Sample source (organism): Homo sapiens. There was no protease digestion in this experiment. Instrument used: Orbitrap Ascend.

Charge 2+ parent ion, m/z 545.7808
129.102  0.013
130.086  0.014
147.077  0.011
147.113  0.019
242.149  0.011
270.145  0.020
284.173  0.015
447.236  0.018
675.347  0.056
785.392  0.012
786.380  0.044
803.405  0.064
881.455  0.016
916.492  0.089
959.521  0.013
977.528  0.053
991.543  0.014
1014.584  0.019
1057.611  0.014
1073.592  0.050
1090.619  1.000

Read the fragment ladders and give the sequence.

The precursor, m/z 545.7808 with charge state 2+, has neutral mass 1089.547 Da.

y series from the C-terminal end, starting value H2O + H+ (19.018):
y1 147.113: +128.095 = K
y2 284.173: +137.060 = H
y3 447.236: +163.063 = Y
y5 675.347: +228.111 = possibly D + L/I, or E + V, or M + P (order not shown)
y6 803.405: +128.058 = Q
y7 916.492: +113.087 = L/I
Intact peptide (MH+) less the final y ion: 174.06 = possibly A + C, or S + S (order not shown)

These singly charged ions give only part of the sequence: <gap 174.06>LQ<gap 228.111>YHK. Each L may be isoleucine.

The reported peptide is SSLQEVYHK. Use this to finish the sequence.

174.06 Da is SS, whose residues add up to 174.064.
228.111 Da is EV, whose residues add up to 228.111.
Peptide mass: 1089.545 Da (calculated).

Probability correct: 99%
Annotation:
- y1-H2O, 129.102
- y1-NH3, 130.086
- a2, 147.077
- y1, 147.113
- b3-H2O, 270.145
- y2, 284.173
- y3, 447.236
- y5, 675.347
- y6-H2O, 785.392
- y6-NH3, 786.380
- y6, 803.405
- y7, 916.492